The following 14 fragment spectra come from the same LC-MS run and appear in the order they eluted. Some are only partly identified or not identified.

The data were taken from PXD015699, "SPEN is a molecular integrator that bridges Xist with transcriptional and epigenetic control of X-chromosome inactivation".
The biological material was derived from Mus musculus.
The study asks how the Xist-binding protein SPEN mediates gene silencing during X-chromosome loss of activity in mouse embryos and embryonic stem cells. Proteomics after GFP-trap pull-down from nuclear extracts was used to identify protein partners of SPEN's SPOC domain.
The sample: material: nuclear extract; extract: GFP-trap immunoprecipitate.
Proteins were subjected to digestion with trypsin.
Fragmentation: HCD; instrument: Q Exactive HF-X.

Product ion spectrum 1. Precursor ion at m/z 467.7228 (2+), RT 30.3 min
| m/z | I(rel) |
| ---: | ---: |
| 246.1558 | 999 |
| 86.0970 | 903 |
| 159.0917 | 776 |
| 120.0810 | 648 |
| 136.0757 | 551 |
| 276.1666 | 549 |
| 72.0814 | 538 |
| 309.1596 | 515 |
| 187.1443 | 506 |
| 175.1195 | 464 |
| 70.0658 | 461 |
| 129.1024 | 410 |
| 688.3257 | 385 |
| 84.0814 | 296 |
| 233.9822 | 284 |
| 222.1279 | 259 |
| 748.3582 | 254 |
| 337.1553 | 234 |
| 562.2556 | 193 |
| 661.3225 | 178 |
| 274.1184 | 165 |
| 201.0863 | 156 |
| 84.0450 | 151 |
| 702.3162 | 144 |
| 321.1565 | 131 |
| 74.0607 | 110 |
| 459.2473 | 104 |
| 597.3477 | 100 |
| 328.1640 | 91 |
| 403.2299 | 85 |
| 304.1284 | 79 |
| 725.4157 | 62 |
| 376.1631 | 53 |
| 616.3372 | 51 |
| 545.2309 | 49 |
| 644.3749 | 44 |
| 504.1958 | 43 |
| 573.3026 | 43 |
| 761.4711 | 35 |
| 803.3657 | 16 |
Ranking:
- WSVNGDTR - 0.99
PTMs: none | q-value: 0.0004 | From protein: Histone-lysine N-methyltransferase, H3 lysine-36 specific (Nsd1, O88491) | Stretches of unproven order: N4-D6
Fragment assignments:
| m/z | ion |
|---|---|
| 72.08 | V immonium |
| 74.06 | T immonium |
| 159.09 | W immonium |
| 175.12 | y1 |
| 274.12 | b2 |
| 276.17 | y2 |
| 545.23 | y5-17 |
| 562.26 | y5 |
| 661.32 | y6 |
| 748.36 | y7 |

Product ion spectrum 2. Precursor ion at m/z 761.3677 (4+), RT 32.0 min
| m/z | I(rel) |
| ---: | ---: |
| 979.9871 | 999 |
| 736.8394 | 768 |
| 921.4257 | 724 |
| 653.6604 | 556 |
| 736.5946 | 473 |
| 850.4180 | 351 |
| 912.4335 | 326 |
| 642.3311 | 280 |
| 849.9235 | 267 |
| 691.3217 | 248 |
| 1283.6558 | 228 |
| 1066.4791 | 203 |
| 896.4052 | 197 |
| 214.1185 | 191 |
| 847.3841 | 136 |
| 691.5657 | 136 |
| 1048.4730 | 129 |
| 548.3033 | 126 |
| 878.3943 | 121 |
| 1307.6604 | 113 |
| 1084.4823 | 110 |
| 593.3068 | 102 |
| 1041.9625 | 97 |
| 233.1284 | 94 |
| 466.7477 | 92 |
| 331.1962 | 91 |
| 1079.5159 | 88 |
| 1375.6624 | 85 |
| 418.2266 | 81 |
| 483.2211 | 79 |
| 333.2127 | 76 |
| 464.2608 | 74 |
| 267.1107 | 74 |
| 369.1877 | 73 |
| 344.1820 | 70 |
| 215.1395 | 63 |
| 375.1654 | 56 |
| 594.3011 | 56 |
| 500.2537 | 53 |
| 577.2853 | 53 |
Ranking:
- NVIHESSESTPYNTNHRDATLQSSNLK - 0.90
PTMs: none | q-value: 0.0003 | Stretches of unproven order: N1-V2, I3-H4, S6-E8, S9-T10, P11-Y12, N13-Q22, S23-K27
Fragment assignments:
| m/z | ion |
|---|---|
| 214.12 | b2 |
| 375.17 | int(PYN) |
| 464.26 | b4 |
| 483.22 | b9-18(2+) |
| 548.30 | y5 |
| 593.31 | b5 |
| 653.66 | y17(3+) |
| 849.92 | y15(2+) |
| 850.42 | y15(2+)+i |
| 878.39 | b8-18 |
| 896.41 | b8 |
| 979.99 | y17(2+) |
| 1066.48 | b10-18 |
| 1084.48 | b10 |

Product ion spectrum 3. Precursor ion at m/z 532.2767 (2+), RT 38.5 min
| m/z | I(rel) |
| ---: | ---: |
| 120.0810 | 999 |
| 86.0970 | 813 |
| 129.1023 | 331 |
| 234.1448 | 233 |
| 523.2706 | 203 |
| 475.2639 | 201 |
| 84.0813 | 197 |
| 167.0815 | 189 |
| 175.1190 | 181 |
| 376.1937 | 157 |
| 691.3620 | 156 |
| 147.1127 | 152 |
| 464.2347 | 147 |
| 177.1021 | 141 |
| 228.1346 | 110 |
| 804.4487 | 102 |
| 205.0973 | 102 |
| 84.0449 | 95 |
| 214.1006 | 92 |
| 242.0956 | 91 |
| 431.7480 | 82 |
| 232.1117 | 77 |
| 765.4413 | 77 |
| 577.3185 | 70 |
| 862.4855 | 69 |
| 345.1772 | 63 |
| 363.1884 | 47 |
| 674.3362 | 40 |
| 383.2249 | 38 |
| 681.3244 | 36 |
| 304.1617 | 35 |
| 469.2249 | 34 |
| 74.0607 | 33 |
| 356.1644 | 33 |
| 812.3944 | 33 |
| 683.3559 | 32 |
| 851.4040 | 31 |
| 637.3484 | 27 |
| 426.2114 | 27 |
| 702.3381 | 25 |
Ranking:
- QMINLTESK - 0.99
PTMs: none | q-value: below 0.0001 | From protein: MORC family CW-type zinc finger protein 3 (Morc3, F7BJB9) | Stretches of unproven order: Q1-M2
Fragment assignments:
| m/z | ion |
|---|---|
| 74.06 | T immonium |
| 84.04 | E-18 immonium |
| 84.08 | K-17 immonium |
| 86.10 | L/I immonium |
| 129.10 | y1-18 |
| 147.11 | y1 |
| 228.13 | int(IN) |
| 232.11 | a2 |
| 234.14 | y2 |
| 242.10 | b2-18 |
| 345.18 | y3-18 |
| 356.16 | b3-17 |
| 363.19 | y3 |
| 464.23 | y4 |
| 469.22 | b4-18 |
| 523.27 | precursor-18(2+) |
| 577.32 | y5 |
| 674.34 | y6-17 |
| 683.36 | b6-18 |
| 691.36 | y6 |
| 804.45 | y7 |
| 812.39 | b7-18 |

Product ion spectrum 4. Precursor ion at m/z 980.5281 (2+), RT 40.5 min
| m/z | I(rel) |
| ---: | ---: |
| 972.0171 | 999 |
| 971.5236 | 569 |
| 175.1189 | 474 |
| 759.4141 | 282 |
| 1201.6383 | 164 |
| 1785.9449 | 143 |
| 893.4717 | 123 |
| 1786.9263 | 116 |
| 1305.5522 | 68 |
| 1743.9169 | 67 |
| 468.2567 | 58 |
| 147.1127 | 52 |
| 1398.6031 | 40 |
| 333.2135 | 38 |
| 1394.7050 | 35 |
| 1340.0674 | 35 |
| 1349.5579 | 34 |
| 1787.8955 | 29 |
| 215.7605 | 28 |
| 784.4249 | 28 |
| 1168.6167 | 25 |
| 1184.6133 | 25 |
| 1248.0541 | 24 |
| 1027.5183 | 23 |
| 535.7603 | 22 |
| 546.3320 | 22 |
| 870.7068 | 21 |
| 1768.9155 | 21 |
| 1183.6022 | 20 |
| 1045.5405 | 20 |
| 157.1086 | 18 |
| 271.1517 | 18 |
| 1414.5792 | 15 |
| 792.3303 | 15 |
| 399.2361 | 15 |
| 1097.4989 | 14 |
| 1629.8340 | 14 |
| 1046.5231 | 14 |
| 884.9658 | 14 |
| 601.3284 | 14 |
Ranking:
- RNFILDQTNVSAAAQRR - 0.90
PTMs: none | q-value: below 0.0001 | From protein: Heterogeneous nuclear ribonucleoprotein U (Hnrnpu, Q8VEK3) | Stretches of unproven order: R1-N2, F3-D6, Q7-V10, S11-Q15
Fragment assignments:
| m/z | ion |
|---|---|
| 157.11 | y1-18 |
| 175.12 | y1 |
| 271.15 | b2 |
| 759.41 | b6 |
| 884.97 | b16-17(2+) |
| 893.47 | b16(2+) |
| 971.52 | precursor-18(2+) |
| 972.02 | precursor-17(2+) |
| 1184.61 | b10-17 |
| 1201.64 | b10 |
| 1629.83 | b15 |
| 1768.92 | b16-17 |
| 1785.94 | b16 |
| 1786.93 | y16-17 |

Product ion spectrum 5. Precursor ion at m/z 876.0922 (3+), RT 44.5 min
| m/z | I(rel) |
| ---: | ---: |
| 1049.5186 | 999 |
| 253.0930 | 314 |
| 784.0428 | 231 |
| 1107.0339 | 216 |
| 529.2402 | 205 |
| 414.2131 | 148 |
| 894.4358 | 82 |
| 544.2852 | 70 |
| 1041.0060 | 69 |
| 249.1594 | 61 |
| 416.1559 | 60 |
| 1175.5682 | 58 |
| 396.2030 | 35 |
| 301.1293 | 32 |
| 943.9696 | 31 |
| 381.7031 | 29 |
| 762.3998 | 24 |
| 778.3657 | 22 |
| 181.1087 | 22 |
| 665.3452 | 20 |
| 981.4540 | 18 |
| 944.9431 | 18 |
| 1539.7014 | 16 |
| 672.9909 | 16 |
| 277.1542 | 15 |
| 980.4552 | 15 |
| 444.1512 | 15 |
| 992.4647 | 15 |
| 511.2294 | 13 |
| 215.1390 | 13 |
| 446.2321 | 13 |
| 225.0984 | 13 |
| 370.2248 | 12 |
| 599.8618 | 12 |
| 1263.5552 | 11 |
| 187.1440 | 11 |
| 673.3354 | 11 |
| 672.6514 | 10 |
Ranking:
- LYHDPNVNGGTELEPVEGNPYRR - 0.90
PTMs: none | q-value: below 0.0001 | From protein: Nuclear pore complex protein Nup107 (Nup107, Q8BH74) | Stretches of unproven order: L1-Y2, P5-N6, N8-E12, L13-E14, P15-E17, G18-R23
Fragment assignments:
| m/z | ion |
|---|---|
| 225.10 | int(HD-28) |
| 249.16 | a2 |
| 253.09 | int(HD) |
| 277.15 | b2 |
| 301.13 | int(YH) |
| 381.70 | y6(2+) |
| 396.20 | b3-18 |
| 414.21 | b3 |
| 416.16 | int(YHD) |
| 511.23 | b4-18 |
| 529.24 | b4 |
| 544.29 | y9(2+) |
| 665.35 | y11(2+) |
| 762.40 | y6 |
| 784.04 | y21(3+) |
| 894.44 | y16(2+) |
| 943.97 | y17(2+) |
| 992.46 | b9-18 |
| 1041.01 | y19-17(2+) |
| 1049.52 | y19(2+) |
| 1107.03 | y20(2+) |
| 1175.57 | y21(2+) |
| 1539.70 | b14 |

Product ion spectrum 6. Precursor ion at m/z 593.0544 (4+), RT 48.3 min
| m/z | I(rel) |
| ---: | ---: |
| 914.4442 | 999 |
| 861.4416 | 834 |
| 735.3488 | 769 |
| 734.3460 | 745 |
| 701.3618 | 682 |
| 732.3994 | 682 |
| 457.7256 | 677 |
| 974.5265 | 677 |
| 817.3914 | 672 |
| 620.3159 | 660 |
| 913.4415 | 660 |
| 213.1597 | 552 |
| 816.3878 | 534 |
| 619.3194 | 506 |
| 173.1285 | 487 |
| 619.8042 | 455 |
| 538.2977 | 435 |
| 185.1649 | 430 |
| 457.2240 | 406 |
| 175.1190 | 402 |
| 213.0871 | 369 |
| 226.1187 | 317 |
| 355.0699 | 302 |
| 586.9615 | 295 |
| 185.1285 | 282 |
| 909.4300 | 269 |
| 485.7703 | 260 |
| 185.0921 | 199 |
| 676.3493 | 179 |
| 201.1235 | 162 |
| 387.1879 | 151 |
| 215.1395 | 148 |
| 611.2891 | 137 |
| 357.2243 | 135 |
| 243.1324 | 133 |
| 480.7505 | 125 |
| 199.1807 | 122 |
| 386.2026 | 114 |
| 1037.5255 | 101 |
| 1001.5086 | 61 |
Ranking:
- ALLKEFDNSLSNKENYVQEK - 0.90
PTMs: none | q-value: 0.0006 | From protein: Kinesin-like protein KIF23 (Kif23, E9Q5G3) | Stretches of unproven order: A1-L2, L3-S9, S11-N12, E14-K20
Fragment assignments:
| m/z | ion |
|---|---|
| 185.13 | b2 |
| 386.20 | y3-18 |
| 387.19 | y3-17 |
| 611.29 | y10-17(2+) |
| 619.80 | y10(2+) |
| 676.35 | y11(2+) |
| 909.43 | y7 |
| 1037.53 | y8 |
Probable co-eluting peptide: SLRFDDKPDYSYLR/3 at m/z 592.30, with y1 175.12, b2 201.12, b3 357.22, y4 538.30, b5 619.32, y5 701.36, b6 734.35, y6 816.39, y7 913.44

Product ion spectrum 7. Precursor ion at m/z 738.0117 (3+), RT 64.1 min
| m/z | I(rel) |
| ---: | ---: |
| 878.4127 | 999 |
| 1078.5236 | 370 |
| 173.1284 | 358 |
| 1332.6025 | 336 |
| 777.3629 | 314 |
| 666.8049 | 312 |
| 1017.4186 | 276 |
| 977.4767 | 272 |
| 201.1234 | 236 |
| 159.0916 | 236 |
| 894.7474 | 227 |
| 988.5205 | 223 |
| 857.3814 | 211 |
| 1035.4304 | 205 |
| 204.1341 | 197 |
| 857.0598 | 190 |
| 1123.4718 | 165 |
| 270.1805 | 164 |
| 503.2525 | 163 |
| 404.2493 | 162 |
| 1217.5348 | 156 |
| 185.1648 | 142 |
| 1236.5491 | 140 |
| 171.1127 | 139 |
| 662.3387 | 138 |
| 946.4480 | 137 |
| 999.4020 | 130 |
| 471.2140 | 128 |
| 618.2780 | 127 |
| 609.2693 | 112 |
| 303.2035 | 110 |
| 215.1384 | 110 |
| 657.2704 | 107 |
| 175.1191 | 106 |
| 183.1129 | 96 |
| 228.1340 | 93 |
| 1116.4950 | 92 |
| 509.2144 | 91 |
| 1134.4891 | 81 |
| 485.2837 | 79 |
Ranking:
- WFHFNDSTVTVTDEETVGK - 0.99
PTMs: none | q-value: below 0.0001 | From protein: Ubiquitin carboxyl-terminal hydrolase 3 (Usp3, Q91W36) | Stretches of unproven order: W1-H3, N5-T8, G18-K19
Fragment assignments:
| m/z | ion |
|---|---|
| 159.09 | W immonium |
| 173.13 | int(TV-28) |
| 183.11 | int(TV-18) |
| 201.12 | int(TV) |
| 204.13 | y2 |
| 303.20 | y3 |
| 404.25 | y4 |
| 471.21 | b3 |
| 509.21 | b8-18(2+) |
| 609.27 | b10-18(2+) |
| 618.28 | b4 |
| 662.34 | y6 |
| 777.36 | y7 |
| 878.41 | y8 |
| 977.48 | y9 |
| 1017.42 | b8-18 |
| 1035.43 | b8 |
| 1078.52 | y10 |
| 1116.50 | b9-18 |
| 1134.49 | b9 |
| 1217.53 | b10-18 |

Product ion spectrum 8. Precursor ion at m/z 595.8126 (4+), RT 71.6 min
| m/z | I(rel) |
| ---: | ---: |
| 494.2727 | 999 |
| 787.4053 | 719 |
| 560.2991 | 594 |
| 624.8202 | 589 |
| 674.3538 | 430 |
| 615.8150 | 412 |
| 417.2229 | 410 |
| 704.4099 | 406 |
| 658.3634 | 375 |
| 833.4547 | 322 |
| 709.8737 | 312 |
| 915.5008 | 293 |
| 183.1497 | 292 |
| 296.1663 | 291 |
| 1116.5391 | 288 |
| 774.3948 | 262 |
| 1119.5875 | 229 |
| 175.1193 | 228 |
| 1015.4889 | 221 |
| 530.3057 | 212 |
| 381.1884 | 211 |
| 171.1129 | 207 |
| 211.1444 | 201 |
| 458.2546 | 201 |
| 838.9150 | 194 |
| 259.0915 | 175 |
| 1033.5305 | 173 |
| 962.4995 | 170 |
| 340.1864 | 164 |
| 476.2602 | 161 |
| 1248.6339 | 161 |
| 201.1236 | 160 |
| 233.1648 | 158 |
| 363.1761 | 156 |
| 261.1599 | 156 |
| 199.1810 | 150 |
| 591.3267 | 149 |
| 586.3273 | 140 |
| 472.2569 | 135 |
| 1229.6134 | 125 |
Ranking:
- GHSVLPLEEAVEGFKEQIQNR - 0.99
PTMs: none | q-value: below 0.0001 | From protein: Zinc finger protein RFP (Trim27, Q62158) | Stretches of unproven order: G1-V4, G13-F14, Q19-N20
Fragment assignments:
| m/z | ion |
|---|---|
| 171.11 | int(AV) |
| 175.12 | y1 |
| 183.15 | int(LP-28) |
| 211.14 | int(LP) |
| 259.09 | int(EE) |
| 296.17 | b6(2+) |
| 340.19 | int(PLE) |
| 363.18 | b4-18 |
| 381.19 | b4 |
| 417.22 | y3 |
| 458.25 | y7(2+) |
| 476.26 | b5-18 |
| 494.27 | b5 |
| 530.31 | y4 |
| 560.30 | y9(2+) |
| 591.33 | b6 |
| 615.82 | y10-18(2+) |
| 624.82 | y10(2+) |
| 658.36 | y5 |
| 674.35 | y11(2+) |
| 704.41 | b7 |
| 709.87 | y12(2+) |
| 774.39 | y13(2+) |
| 787.41 | y6 |
| 833.45 | b8 |
| 838.92 | y14(2+) |
| 915.50 | y7 |
| 962.50 | b9 |
| 1033.53 | b10 |
| 1119.59 | y9 |
| 1248.63 | y10 |

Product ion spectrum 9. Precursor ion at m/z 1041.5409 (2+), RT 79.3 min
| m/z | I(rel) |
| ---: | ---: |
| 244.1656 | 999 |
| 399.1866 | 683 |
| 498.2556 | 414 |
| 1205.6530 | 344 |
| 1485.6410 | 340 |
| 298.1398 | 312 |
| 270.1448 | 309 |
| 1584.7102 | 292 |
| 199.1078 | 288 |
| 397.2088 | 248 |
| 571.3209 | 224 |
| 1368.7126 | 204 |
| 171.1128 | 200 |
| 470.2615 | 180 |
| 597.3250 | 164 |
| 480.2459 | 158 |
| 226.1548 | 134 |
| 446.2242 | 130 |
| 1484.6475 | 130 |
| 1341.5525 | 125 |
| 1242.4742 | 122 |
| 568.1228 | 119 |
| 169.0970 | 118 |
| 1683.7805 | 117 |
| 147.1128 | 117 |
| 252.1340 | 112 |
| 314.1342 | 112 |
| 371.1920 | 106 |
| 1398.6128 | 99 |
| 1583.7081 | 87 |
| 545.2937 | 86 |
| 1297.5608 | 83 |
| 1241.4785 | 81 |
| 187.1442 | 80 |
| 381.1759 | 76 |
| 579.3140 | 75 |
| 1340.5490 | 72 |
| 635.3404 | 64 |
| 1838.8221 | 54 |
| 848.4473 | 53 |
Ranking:
- TISPESVYPIFNVSSVNTK - 0.90
PTMs: none | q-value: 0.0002 | From protein: N-acetyltransferase ESCO2 (Esco2, Q8CIB9) | Stretches of unproven order: T1-V7, P9-F11, N12-V13, S14-T18
Fragment assignments:
| m/z | ion |
|---|---|
| 147.11 | y1 |
| 187.14 | a2 |
| 635.34 | y6 |
| 848.45 | y8 |
| 1205.65 | y11 |
| 1368.71 | y12 |

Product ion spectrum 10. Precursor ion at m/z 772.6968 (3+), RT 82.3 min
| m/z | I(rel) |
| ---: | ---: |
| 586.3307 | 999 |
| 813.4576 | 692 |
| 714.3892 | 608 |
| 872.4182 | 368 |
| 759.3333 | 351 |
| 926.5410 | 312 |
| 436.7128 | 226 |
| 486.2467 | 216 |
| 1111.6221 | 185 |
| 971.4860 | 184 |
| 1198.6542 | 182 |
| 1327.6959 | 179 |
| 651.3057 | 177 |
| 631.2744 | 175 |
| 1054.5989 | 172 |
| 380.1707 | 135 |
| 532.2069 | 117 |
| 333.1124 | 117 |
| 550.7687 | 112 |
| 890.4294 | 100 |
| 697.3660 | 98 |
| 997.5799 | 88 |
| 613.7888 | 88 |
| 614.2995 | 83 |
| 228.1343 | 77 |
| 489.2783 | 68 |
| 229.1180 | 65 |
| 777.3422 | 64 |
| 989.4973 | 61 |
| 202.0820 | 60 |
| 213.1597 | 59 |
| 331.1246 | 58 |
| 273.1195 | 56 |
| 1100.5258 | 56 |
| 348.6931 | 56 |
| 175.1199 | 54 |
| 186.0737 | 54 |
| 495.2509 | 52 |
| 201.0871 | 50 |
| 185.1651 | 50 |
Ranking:
- (-17.03)-QSPNSYVVIMNGSCVEVDVHR - 0.60
- anything else - 0.40
Fragment assignments:
| m/z | ion |
|---|---|
| 175.12 | y1 |
| 550.77 | y10(2+) |
| 759.33 | b7 |
| 971.49 | b9 |
| 1100.53 | y10 |

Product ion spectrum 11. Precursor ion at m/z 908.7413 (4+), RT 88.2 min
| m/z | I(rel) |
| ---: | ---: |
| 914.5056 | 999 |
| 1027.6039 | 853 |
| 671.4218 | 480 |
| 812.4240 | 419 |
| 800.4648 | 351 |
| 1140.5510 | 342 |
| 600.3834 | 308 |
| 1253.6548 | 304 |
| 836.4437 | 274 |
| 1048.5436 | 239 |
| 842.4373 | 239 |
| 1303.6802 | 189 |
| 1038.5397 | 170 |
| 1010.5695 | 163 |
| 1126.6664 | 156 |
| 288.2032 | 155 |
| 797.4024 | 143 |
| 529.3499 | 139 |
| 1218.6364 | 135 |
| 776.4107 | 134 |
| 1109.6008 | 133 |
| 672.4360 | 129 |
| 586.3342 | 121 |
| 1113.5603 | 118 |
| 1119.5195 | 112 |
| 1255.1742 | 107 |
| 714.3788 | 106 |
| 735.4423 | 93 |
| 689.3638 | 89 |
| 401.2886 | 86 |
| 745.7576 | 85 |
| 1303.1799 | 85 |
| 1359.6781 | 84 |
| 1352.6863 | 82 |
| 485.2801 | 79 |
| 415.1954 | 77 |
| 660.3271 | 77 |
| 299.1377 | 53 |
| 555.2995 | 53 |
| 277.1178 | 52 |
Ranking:
- ANQTKEGLPVALEKHILGFDTGDAVLNEAAQILR - 0.90
PTMs: none | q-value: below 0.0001 | From protein: RNA transcription, translation and transport factor protein (RTRAF, Q9CQE8) | Stretches of unproven order: A1-T4, K5-L8, P9-A11, L12-D23, L33-R34
Fragment assignments:
| m/z | ion |
|---|---|
| 288.20 | y2 |
| 401.29 | y3 |
| 415.20 | b4 |
| 529.35 | y4 |
| 555.30 | b11(2+) |
| 600.38 | y5 |
| 671.42 | y6 |
| 800.46 | y7 |
| 812.42 | b23(3+) |
| 842.44 | b8 |
| 914.51 | y8 |
| 1010.57 | y9-17 |
| 1027.60 | y9 |
| 1109.60 | b11 |
| 1126.67 | y10 |
| 1253.65 | b24(2+) |
| 1303.18 | b25(2+) |
| 1303.68 | b25(2+)+i |

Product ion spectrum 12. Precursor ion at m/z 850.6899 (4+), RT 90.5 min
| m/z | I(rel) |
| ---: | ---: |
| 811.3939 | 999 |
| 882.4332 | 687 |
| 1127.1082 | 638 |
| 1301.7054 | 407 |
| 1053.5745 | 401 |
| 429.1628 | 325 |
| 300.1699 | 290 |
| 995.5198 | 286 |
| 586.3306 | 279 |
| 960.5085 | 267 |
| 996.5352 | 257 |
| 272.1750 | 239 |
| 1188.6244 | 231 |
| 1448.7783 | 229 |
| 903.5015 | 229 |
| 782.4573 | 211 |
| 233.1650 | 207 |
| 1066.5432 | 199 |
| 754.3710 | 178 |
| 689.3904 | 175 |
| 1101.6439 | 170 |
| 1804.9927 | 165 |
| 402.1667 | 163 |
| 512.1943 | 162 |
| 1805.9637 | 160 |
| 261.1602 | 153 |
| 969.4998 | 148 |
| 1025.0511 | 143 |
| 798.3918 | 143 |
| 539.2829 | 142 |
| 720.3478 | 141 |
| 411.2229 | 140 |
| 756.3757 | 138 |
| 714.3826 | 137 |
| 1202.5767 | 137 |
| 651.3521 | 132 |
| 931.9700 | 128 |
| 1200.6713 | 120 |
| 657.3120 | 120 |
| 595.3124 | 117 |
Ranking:
- LFGTLLEREELFVGSLPSEDTALAGSQGATYK - 0.90
PTMs: none | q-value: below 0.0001 | From protein: Nucleolar complex protein 4 homolog (Noc4l, Q8BHY2) | Stretches of unproven order: L1-F2, G3-E10, V13-L16, P17-T21, S26-Q27, G28-A29, T30-K32
Fragment assignments:
| m/z | ion |
|---|---|
| 233.17 | a2 |
| 261.16 | b2 |
| 300.17 | b3-18 |
| 411.22 | y3 |
| 429.16 | int(PSED) |
| 539.28 | y5 |
| 651.35 | b11(2+) |
| 754.37 | y7 |
| 798.39 | y16(2+) |
| 811.39 | y8 |
| 882.43 | y9 |
| 995.52 | y10 |
| 1066.54 | y11 |
| 1188.62 | b10 |
| 1301.71 | b11 |
| 1448.78 | b12 |
| 1804.99 | b16 |

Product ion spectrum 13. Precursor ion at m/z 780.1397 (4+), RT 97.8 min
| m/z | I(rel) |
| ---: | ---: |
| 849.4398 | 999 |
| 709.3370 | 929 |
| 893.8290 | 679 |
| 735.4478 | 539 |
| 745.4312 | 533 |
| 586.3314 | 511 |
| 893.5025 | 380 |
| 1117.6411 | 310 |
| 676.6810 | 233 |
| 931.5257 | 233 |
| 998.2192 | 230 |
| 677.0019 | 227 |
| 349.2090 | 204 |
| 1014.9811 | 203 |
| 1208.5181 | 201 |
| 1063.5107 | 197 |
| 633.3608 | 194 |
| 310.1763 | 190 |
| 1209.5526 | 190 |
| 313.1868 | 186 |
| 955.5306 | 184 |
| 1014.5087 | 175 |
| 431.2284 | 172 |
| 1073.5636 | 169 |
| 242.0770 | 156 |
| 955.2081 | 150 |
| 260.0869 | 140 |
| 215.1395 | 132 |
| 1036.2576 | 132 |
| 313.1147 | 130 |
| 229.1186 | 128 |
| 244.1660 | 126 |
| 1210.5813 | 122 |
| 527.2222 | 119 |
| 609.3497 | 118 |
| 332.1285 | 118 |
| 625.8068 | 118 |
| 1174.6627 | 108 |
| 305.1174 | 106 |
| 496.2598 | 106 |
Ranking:
- AIQPDAGYYNDLVPPIGMLNNPMNAVTTK - 0.60
- anything else - 0.40
Fragment assignments:
| m/z | ion |
|---|---|
| 313.19 | b3 |
| 349.21 | y3 |
| 431.23 | y8(2+) |
| 496.26 | int(PPIGM) |
| 633.36 | y6 |
| 849.44 | y16(2+) |
| 1208.52 | b11 |

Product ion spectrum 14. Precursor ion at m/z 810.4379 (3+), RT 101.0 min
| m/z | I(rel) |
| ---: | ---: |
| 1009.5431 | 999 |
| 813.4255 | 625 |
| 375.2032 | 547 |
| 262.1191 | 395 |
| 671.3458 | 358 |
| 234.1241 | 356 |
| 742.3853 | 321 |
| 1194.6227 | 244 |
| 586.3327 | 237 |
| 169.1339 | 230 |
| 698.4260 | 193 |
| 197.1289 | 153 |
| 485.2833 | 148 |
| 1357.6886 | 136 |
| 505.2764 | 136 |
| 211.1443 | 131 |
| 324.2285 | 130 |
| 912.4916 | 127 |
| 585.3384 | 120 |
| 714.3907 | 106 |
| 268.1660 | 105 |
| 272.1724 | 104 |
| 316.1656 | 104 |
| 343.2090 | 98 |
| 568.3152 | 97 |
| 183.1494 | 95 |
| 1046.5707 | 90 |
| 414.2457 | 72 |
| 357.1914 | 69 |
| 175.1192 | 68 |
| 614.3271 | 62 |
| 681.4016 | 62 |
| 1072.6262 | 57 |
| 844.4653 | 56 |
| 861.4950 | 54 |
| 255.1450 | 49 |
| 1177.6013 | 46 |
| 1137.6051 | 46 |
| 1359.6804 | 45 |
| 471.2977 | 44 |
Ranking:
- NFLPILFNLYGQPVAAGEAAAPR - 0.99
PTMs: none | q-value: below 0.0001 | From protein: RRP12-like protein (Rrp12, Q6P5B0) | Stretches of unproven order: N1-F2, P4-I5, F7-L9
Fragment assignments:
| m/z | ion |
|---|---|
| 169.13 | int(PV-28) |
| 175.12 | y1 |
| 183.15 | int(LP-28) |
| 197.13 | int(PV) |
| 211.14 | int(LP) |
| 234.12 | a2 |
| 255.15 | y2-17 |
| 262.12 | b2 |
| 268.17 | int(PVA) |
| 272.17 | y2 |
| 324.23 | int(LPI) |
| 343.21 | y3 |
| 357.19 | b3-18 |
| 375.20 | b3 |
| 414.25 | y4 |
| 471.30 | int(FLPI) |
| 485.28 | y5 |
| 505.28 | y11(2+) |
| 568.32 | b5-17 |
| 585.34 | b5 |
| 614.33 | y6 |
| 671.35 | y7 |
| 681.40 | b6-17 |
| 698.43 | b6 |
| 742.39 | y8 |
| 813.43 | y9 |
| 912.49 | y10 |
| 1009.54 | y11 |
| 1072.63 | b9 |
| 1137.61 | y12 |
| 1177.60 | y13-17 |
| 1194.62 | y13 |
| 1357.69 | y14 |